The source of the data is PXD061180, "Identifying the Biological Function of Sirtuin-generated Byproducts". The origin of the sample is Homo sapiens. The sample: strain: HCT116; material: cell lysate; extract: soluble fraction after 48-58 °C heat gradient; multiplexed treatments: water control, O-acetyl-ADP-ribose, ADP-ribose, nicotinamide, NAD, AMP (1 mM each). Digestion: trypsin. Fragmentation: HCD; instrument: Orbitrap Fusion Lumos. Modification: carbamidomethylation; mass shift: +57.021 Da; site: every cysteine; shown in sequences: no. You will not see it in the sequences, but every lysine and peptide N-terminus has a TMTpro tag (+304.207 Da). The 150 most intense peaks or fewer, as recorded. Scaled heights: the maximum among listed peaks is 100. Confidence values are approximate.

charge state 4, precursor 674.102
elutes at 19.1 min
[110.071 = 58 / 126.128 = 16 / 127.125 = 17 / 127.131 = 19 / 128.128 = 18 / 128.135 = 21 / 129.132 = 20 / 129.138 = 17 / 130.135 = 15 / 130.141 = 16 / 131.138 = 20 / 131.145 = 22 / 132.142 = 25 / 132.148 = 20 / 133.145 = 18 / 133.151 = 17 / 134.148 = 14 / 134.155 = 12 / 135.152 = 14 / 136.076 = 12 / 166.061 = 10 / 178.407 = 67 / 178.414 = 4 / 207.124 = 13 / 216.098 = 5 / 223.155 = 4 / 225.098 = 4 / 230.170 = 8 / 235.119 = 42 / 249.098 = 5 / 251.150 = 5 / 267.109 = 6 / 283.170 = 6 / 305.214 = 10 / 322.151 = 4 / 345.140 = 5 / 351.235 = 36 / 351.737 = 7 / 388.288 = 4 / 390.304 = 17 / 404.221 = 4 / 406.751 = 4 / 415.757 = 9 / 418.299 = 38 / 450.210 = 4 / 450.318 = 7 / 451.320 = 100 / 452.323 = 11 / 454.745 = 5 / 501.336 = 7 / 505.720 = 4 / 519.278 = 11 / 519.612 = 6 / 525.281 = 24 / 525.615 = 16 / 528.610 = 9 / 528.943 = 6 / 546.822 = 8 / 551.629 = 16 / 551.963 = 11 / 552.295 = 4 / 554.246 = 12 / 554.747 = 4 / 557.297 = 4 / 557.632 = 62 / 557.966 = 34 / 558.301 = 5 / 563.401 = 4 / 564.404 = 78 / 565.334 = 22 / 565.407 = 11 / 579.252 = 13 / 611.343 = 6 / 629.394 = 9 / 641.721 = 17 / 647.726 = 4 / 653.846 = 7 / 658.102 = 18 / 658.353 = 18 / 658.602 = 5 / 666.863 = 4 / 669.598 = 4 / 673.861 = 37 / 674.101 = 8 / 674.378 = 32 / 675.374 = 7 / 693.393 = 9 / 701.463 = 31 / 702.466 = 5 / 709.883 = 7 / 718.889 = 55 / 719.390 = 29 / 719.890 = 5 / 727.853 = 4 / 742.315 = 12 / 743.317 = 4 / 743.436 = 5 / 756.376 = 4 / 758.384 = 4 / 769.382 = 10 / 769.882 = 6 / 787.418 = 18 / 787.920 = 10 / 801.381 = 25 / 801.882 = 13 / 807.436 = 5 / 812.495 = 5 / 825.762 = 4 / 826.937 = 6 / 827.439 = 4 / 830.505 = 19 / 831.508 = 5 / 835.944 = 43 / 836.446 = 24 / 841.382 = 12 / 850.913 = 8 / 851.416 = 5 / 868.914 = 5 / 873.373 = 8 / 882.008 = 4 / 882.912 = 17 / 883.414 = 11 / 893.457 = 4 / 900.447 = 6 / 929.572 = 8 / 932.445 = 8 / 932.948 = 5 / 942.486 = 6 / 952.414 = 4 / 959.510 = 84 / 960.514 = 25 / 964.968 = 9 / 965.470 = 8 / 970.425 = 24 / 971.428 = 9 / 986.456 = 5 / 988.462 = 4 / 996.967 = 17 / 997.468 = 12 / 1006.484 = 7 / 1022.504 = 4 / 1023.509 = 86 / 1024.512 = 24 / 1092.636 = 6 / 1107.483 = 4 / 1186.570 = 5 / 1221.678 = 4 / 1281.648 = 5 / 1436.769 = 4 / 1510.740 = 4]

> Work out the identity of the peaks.
451.320 y1 +K, 564.404 y2 +L, 701.463 y3 +H, 351.235 y3++, 830.505 y4 +E, 415.757 y4++, 929.572 y5 +V, 1092.636 y6 +Y, 546.822 y6++, 1221.678 y7 +E, 611.343 y7++, 1436.769 y9 +SQ, 718.889 y9++, 787.418 y10++ +H, 525.281 y10+++, 835.944 y11++ +P, 557.632 y11+++, 893.457 y12++ +D, 418.299 b1 +I, 565.334 b2 +M[Oxidation], 693.393 b3 +Q, 807.436 b4 +N, 1023.509 b6 +TD, 801.381 b11++, 882.912 b12++ +Y, 932.445 b13++ +V, 996.967 b14++ +E, 812.495 y4-H2O, 406.751 y4-H2O++, 666.863 y8-NH3++, 709.883 y9-H2O++, 826.937 y11-H2O++, 501.336 b2-CH4SO, 629.394 b3-CH4SO, 743.436 b4-CH4SO, 959.510 b6-CH4SO, 1006.484 b6-NH3, 727.853 b10-H2O++, 988.462 b14-NH3++, 390.304 a1, 658.102 precursor-CH4SO++++, 669.598 precursor-H2O++++, 674.101 precursor++++, 207.124 internal-PH-CO, 216.098 internal-NT, 223.155 internal-HL-CO, 225.098 internal-HS, 235.119 internal-PH, 249.098 internal-EH-H2O, 251.150 internal-HL, 267.109 internal-EH, 322.151 internal-PHS, 345.140 internal-SQE, 450.210 internal-PHSQ, 579.252 internal-PHSQE, 742.315 internal-PHSQEY, 110.071 imm H, 136.076 imm Y, 305.214 cleaved tag, 126.128 reporter, 127.125 reporter, 127.131 reporter, 128.128 reporter, 128.135 reporter, 129.132 reporter, 129.138 reporter, 130.135 reporter, 130.141 reporter, 131.138 reporter, 131.145 reporter, 132.142 reporter, 132.148 reporter, 133.145 reporter, 133.151 reporter, 134.148 reporter, 134.155 reporter, 135.152 reporter, 351.737 y3++ isotope, 452.323 y1 isotope, 525.615 y10+++ isotope, 557.966 y11+++ isotope, 558.301 y11+++ 2nd isotope, 565.407 y2 isotope, 658.353 precursor-CH4SO++++ isotope, 658.602 precursor-CH4SO++++ 2nd isotope, 702.466 y3 isotope, 719.390 y9++ isotope, 719.890 y9++ 2nd isotope, 743.317 internal-PHSQEY isotope, 787.920 y10++ isotope, 801.882 b11++ isotope, 827.439 y11-H2O++ isotope, 831.508 y4 isotope, 836.446 y11++ isotope, 883.414 b12++ isotope, 932.948 b13++ isotope, 960.514 b6-CH4SO isotope, 997.468 b14++ isotope, 1024.512 b6 isotope

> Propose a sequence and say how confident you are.
IM[Oxidation]QNTDPHSQEYVEHLK (firm, 99%)

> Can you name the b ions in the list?
b1, b2, b3, b4, b6, b11, b12, b13 and b14.

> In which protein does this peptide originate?
Eukaryotic translation initiation factor 3 subunit C-like protein (EIF3CL, B5ME19), residues 459 to 475; the same sequence is also encoded elsewhere (other genes: 1).

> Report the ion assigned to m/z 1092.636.
At m/z 1092.636: y6, corresponding to the last 6 residues (YVEHLK), charge 1+.

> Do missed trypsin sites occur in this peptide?
None present.